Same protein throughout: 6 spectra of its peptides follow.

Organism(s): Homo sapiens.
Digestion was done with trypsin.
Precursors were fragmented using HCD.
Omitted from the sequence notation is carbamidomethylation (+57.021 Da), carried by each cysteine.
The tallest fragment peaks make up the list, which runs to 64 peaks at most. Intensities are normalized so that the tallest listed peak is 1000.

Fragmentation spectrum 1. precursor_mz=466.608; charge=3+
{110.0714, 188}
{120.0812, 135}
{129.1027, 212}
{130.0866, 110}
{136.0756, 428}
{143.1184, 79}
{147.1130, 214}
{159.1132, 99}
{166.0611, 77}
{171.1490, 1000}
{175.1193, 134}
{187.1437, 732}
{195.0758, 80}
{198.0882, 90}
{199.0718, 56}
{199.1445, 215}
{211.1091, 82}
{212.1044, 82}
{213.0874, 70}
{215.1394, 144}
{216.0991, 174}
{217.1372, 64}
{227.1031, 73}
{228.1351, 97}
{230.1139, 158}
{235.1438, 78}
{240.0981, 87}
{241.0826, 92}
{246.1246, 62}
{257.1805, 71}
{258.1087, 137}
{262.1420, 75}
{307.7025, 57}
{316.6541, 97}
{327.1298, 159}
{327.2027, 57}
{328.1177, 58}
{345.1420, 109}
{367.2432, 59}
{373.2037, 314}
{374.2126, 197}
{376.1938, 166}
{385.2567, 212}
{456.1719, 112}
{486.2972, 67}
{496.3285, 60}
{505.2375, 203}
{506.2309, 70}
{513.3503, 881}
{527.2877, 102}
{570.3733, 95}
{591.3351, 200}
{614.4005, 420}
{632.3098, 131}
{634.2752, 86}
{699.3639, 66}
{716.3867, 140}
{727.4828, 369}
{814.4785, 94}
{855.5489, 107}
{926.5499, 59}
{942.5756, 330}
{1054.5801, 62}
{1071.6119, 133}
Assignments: a2 171.1490 | y4 513.3503 | LT-CO internal 187.1437 | y5 614.4005 | y6 727.4828 | y8 942.5756 | b2 199.1445 | y1 147.1130 | y1-H2O 129.1027 | y10-H2O^2+ 591.3351 | SQ internal 216.0991 | QES-H2O internal 327.1298 | QE-CO internal 230.1139 | LT internal 215.1394 | QE internal 258.1087 | y9 1071.6119 | y1-NH3 130.0866 | QES internal 345.1420 | y7 855.5489 | VQ internal 228.1351 | SQ-H2O internal 198.0882 | QE-H2O internal 240.0981 | y4^2+ 257.1805 | y9-NH3 1054.5801 | y4-NH3 496.3285 | PLR internal 367.2432 | b3 327.2027 | y5^2+ 307.7025
Best match: VVQESQLTPLRK, 99%

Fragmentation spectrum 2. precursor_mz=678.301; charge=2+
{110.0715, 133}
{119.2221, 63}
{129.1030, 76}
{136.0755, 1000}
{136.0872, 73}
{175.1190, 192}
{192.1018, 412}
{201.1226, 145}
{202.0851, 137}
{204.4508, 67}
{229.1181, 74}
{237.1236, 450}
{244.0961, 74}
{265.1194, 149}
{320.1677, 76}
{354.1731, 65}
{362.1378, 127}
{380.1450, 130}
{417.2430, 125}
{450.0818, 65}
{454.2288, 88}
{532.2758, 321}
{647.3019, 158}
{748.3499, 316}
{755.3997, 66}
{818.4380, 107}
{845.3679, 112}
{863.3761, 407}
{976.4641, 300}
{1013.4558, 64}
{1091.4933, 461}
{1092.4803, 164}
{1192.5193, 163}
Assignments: imm(Y) 136.0755 | y9 1091.4933 | a2 237.1236 | y7 863.3761 | y4 532.2758 | y6 748.3499 | y8 976.4641 | y10 1192.5193 | y5 647.3019 | b2 265.1194 | DL-CO internal 201.1226 | b3 380.1450 | b3-H2O 362.1378 | y3 417.2430 | y7-H2O 845.3679 | DL internal 229.1181
Best match: YTDLDTDDREL, 99%

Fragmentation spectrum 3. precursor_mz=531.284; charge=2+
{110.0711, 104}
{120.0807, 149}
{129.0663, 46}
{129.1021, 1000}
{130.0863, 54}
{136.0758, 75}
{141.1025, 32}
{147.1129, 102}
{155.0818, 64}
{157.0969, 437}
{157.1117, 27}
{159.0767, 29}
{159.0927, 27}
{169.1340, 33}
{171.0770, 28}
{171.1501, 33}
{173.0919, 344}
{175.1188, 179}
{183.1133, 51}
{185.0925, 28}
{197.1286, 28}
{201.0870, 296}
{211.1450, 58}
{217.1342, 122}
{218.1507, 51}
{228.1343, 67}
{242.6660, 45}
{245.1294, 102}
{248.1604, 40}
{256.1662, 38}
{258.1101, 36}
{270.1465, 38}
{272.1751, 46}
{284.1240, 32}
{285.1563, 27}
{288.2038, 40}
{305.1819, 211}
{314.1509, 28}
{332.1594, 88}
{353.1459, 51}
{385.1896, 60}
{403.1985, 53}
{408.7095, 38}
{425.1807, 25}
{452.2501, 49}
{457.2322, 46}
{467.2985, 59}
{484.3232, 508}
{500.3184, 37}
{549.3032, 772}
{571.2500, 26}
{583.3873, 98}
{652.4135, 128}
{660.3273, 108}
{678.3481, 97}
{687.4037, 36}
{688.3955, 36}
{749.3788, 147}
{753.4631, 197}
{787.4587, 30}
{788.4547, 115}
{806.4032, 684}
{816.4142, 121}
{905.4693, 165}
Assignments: a2 129.1021 | y5 549.3032 | y8 806.4032 | b2 157.0969 | AE-CO internal 173.0919 | AE internal 201.0870 | y3 305.1819 | y9 905.4693 | imm(F) 120.0807 | y7 749.3788 | PF-CO internal 217.1342 | PF internal 245.1294 | y1 147.1129 | y6 678.3481 | PFS internal 332.1594 | VGA internal 228.1343 | y1-NH3 130.0863 | PFSA internal 403.1985 | y2 218.1507 | y4 452.2501 | GA internal 129.0663 | b3 256.1662 | GAE internal 258.1101 | SA internal 159.0767 | PFS-H2O internal 314.1509
Best match: GVVGAEPFSAK, 99%

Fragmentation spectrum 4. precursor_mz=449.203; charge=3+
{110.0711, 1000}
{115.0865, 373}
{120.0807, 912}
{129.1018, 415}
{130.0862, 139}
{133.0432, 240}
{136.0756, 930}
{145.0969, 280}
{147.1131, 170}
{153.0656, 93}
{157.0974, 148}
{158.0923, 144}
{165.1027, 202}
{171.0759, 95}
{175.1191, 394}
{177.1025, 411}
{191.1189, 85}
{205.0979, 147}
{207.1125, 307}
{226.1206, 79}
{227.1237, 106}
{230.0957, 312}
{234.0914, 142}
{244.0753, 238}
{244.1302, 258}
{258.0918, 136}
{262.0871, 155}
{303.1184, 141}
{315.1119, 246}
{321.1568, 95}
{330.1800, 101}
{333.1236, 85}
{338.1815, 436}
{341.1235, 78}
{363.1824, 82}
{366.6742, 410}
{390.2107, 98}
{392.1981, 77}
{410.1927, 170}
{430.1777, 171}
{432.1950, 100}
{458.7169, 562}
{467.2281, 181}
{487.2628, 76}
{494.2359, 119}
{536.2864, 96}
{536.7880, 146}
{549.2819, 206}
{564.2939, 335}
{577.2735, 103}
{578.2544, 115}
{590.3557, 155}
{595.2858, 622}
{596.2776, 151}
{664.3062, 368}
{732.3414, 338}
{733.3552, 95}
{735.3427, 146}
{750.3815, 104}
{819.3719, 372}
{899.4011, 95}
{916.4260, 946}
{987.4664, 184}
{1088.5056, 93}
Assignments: imm(H) 110.0711 | y7 916.4260 | imm(Y) 136.0756 | y4 595.2858 | y7^2+ 458.7169 | y2 338.1815 | y5^2+ 366.6742 | y1 175.1191 | y6 819.3719 | y5 732.3414 | a2 230.0957 | CTA-H2O internal 315.1119 | imm(C(cam)) 133.0432 | CT-H2O internal 244.0753 | y8 987.4664 | y3 467.2281 | b4 430.1777 | y6^2+ 410.1927 | CT internal 262.0871 | y1-NH3 158.0923 | CT-CO internal 234.0914 | b2 258.0918 | y8^2+ 494.2359 | y4-NH3 578.2544 | y4-H2O 577.2735 | y2-NH3 321.1568 | y7-NH3 899.4011 | y9 1088.5056 | CTA internal 333.1236 | b3-H2O 341.1235
Best match: PCTAPSHQEYR, 99%

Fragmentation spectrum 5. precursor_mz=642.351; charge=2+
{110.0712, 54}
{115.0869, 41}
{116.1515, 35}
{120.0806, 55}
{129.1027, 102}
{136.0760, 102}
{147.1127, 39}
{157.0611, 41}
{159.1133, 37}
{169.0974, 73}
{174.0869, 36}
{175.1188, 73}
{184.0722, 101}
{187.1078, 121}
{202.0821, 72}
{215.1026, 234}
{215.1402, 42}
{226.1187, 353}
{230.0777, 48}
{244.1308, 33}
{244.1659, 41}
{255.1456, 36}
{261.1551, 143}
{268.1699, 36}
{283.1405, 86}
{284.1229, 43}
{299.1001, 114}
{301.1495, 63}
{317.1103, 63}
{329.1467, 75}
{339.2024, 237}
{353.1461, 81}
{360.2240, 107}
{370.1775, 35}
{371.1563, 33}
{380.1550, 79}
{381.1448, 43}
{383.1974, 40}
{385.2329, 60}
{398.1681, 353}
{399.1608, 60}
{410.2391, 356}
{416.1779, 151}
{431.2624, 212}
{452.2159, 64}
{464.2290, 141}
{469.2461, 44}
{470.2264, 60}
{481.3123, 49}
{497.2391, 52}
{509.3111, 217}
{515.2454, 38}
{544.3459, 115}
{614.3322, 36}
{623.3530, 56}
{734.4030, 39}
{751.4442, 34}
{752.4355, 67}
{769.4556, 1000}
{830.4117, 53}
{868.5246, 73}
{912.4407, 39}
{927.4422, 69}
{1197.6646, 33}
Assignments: y7 769.4556 | PQIA internal 410.2391 | b4-H2O 398.1681 | PQ internal 226.1187 | PQI internal 339.2024 | b2 215.1026 | PQIAV internal 509.3111 | y4 431.2624 | b4 416.1779 | y2 261.1551 | a2 187.1078 | y5 544.3459 | DNS-H2O internal 299.1001 | y3 360.2240 | y1-H2O 129.1027 | NS-H2O internal 184.0722 | b3 329.1467 | y8 868.5246 | NS internal 202.0821 | y7-NH3 752.4355 | a3 301.1495 | DNS internal 317.1103 | y7^2+ 385.2329 | PQIAVN internal 623.3530 | b5-H2O 497.2391 | DN internal 230.0777 | y1 147.1127 | b5 515.2454 | NS-CO internal 174.0869 | y2-NH3 244.1308
Best match: VDNSVPQIAVNK, 99%

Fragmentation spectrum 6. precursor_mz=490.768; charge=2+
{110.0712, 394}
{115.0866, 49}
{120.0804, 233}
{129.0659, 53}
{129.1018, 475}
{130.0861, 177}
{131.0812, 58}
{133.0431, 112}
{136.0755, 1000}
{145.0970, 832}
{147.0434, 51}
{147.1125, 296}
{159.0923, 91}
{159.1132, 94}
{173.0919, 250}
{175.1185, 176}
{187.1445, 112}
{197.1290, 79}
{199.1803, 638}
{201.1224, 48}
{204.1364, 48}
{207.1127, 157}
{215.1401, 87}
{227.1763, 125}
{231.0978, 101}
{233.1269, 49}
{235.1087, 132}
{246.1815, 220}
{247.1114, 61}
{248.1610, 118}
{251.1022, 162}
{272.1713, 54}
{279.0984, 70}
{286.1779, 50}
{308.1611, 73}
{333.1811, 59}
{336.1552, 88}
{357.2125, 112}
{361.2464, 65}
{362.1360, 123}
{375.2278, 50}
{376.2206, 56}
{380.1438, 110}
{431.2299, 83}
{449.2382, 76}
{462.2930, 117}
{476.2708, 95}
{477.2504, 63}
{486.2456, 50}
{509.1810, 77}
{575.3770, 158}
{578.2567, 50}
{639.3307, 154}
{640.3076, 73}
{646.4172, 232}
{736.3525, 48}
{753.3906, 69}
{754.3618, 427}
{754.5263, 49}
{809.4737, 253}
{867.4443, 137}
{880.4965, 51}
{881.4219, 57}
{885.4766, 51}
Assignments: imm(Y) 136.0755 | a2 199.1803 | y1-H2O 129.1018 | y6 754.3618 | y1 147.1125 | y2 246.1815 | y1-NH3 130.0861 | y5 639.3307 | y7 867.4443 | b2 227.1763 | DYT-H2O internal 362.1360 | y3-H2O 357.2125 | DYT internal 380.1438 | y4 476.2708 | y3 375.2278 | y6-H2O 736.3525
Best match: LLDYTEVK, 99%

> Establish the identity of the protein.
FRAS1-related extracellular matrix protein 2 (FREM2, Q5SZK8).